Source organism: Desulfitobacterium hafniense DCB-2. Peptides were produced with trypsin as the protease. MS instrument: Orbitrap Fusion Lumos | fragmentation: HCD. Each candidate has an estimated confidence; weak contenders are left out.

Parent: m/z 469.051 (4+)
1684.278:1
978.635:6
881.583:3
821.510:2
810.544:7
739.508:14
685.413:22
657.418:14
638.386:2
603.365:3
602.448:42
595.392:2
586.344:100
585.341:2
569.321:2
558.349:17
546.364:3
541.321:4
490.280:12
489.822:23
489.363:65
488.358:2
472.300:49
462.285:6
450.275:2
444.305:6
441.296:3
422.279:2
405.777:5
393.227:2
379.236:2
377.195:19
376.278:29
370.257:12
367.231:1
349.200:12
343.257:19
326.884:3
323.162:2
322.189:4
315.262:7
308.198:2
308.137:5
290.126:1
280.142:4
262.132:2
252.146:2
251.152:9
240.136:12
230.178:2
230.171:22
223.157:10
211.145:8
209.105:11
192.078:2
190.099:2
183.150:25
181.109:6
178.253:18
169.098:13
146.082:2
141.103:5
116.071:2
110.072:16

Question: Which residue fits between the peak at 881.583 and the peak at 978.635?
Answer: The peaks are 97.052 apart, matching proline (P) with residue mass 97.053.

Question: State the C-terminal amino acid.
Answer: K, that is, lysine.

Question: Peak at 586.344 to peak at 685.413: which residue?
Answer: Measured gap 99.069 versus residue mass 99.068: a match to valine (V).

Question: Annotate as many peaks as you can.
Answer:
m/z 376.278: y1
m/z 489.363: y2
m/z 602.448: y3
m/z 739.508: y4
m/z 370.257: y4^2+
m/z 810.544: y5
m/z 405.777: y5^2+
m/z 881.583: y6
m/z 441.296: y6^2+
m/z 978.635: y7
m/z 489.822: y7^2+
m/z 326.884: y7^3+
m/z 546.364: y8^2+
m/z 343.257: b1
m/z 472.300: b2
m/z 586.344: b3
m/z 685.413: b4
m/z 569.321: b3-NH3
m/z 315.262: a1
m/z 444.305: a2
m/z 558.349: a3
m/z 657.418: a4
m/z 141.103: internal PA-CO
m/z 169.098: internal PA
m/z 181.109: internal AH-CO
m/z 183.150: internal PL-CO
m/z 209.105: internal AH
m/z 211.145: internal PL
m/z 223.157: internal HI-CO
m/z 240.136: internal PAA
m/z 251.152: internal HI
m/z 280.142: internal AAH
m/z 308.198: internal PLP
m/z 322.189: internal AHI
m/z 377.195: internal PAAH
m/z 379.236: internal PLPA
m/z 393.227: internal AAHI
m/z 450.275: internal PLPAA
m/z 490.280: internal PAAHI
m/z 603.365: internal PAAHII
m/z 110.072: Imm-H
m/z 230.171: tag ion

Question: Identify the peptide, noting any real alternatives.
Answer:
1. (tmt)-LENVPLPAAHIIK(tmt) [confident, 99%]

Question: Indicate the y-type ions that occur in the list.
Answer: y1, y2, y3, y4, y5, y6, y7 and y8.